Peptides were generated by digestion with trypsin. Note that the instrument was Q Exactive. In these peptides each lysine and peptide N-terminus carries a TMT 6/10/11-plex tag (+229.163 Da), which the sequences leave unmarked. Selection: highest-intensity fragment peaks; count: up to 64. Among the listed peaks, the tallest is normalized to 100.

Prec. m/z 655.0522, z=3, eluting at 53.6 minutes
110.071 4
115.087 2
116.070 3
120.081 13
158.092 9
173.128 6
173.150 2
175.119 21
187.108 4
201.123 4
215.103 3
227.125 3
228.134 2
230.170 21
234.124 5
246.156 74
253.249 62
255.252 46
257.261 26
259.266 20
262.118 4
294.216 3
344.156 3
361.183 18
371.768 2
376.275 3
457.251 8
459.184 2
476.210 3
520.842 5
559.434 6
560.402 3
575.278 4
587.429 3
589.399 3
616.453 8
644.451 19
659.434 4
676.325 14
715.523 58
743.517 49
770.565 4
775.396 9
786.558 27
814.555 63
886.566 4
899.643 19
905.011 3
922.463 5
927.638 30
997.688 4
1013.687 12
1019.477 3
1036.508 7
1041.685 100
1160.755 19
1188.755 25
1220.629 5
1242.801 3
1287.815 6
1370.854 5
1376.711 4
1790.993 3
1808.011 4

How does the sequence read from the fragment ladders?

The precursor ion at m/z 655.0522 carries charge 3+, so its neutral mass is 1962.135 Da.

y series, read from the C-terminus, beginning at water plus a proton (19.018):
y1 175.119: +156.101 = R
y2 246.156: +71.037 = A
y3 361.183: +115.027 = D
y4 476.210: +115.027 = D
y5 575.278: +99.068 = V
y6 676.325: +101.047 = T
y7 775.396: +99.071 = V
y8 922.463: +147.067 = F
y9 1036.508: +114.045 = N
y11 1220.629: +184.121 = tentatively A + L/I, order unknown
y 1376.711: +156.082 = tentatively R, or G + V, order unknown
End of the y ladder to MH+: 586.43 = K(+229.16) with the terminal +229.16

b ladder as read from the N-terminus, with a proton (1.007) as the base:
b1 587.429: +586.422 = K(+229.16) with the terminal +229.16
b2 644.451: +57.022 = G
b3 743.517: +99.066 = V
b4 814.555: +71.038 = A
b5 927.638: +113.083 = L/I
b6 1041.685: +114.047 = N
b7 1188.755: +147.070 = F
b8 1287.815: +99.060 = V

The peptide assignment is KGVAINFVTVDDAR, for which the calculated mass is 1962.130 Da. The mass differences alone cannot distinguish L from I.

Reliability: near certain, 99%
Interpreted peaks: 120.08: imm F; 158.09: y1-NH3; 173.13: int VT-CO; 175.12: y1; 187.11: int VD-CO; 201.12: int VT; 215.10: int VD; 228.13: int IN; 230.17: whole tag; 234.12: int NF-CO; 246.16: y2; 262.12: int NF; 294.22: b1²⁺; 344.16: y3-NH3; 361.18: y3; 459.18: y4-NH3; 476.21: y4; 559.43: a1; 575.28: y5; 587.43: b1; 616.45: a2; 644.45: b2; 676.33: y6; 715.52: a3; 743.52: b3; 775.40: y7; 786.56: a4; 814.56: b4; 899.64: a5; 922.46: y8; 927.64: b5; 1013.69: a6; 1019.48: y9-NH3; 1036.51: y9; 1041.69: b6; 1160.76: a7; 1188.76: b7; 1220.63: y11; 1287.82: b8; 1370.85: b9-H2O; 1376.71: y13